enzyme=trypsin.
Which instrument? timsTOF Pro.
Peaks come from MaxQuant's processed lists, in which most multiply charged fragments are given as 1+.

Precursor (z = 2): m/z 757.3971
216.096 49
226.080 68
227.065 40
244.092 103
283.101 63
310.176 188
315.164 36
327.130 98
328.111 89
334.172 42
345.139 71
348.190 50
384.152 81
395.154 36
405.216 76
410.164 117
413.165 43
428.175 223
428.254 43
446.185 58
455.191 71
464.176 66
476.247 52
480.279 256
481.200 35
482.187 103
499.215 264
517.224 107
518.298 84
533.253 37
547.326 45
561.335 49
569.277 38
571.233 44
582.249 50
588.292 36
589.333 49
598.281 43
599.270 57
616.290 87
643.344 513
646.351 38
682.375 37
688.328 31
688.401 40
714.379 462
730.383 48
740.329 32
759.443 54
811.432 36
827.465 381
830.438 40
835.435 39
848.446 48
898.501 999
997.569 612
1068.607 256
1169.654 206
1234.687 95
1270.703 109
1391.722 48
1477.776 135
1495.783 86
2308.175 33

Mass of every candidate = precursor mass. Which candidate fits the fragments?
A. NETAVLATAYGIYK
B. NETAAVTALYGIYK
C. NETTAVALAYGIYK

Selected: C, NETTAVALAYGIYK. Totals of matched b and y ions: 8 for A, 8 for B and 15 for C.

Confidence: 99%
Peak assignments:
216.096 a2
226.080 b2-H2O
227.065 b2-NH3
244.092 b2
310.176 y2
327.130 b3-H2O
328.111 b3-NH3
345.139 b3
348.190 LAY internal
428.175 b4-H2O
446.185 b4
480.279 y4
499.215 b5-H2O
517.224 b5
598.281 b6-H2O
599.270 b6-NH3
616.290 b6
643.344 y5
714.379 y6
827.465 y7
898.501 y8
997.569 y9
1068.607 y10
1169.654 y11
1270.703 y12